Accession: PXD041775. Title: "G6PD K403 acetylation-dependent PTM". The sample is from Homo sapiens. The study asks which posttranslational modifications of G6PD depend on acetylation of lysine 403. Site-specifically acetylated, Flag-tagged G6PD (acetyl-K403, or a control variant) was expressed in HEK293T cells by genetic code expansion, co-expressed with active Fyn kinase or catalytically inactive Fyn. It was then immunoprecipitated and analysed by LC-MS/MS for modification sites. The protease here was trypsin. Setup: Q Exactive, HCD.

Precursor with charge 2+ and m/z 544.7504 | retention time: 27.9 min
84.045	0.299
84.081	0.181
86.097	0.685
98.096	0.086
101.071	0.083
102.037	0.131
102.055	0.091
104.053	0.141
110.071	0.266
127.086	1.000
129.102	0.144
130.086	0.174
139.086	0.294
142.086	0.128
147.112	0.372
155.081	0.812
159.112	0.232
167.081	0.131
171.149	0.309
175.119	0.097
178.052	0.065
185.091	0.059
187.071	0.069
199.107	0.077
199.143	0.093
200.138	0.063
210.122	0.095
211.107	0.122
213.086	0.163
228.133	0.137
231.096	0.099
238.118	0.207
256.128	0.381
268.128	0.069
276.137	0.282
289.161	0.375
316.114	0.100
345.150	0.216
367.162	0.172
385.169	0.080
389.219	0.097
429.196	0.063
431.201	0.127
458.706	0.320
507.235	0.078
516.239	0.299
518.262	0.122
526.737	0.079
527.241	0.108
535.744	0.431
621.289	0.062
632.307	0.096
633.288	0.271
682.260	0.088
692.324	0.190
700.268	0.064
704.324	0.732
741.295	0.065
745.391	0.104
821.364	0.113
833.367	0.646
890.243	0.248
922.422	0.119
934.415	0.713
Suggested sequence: not identified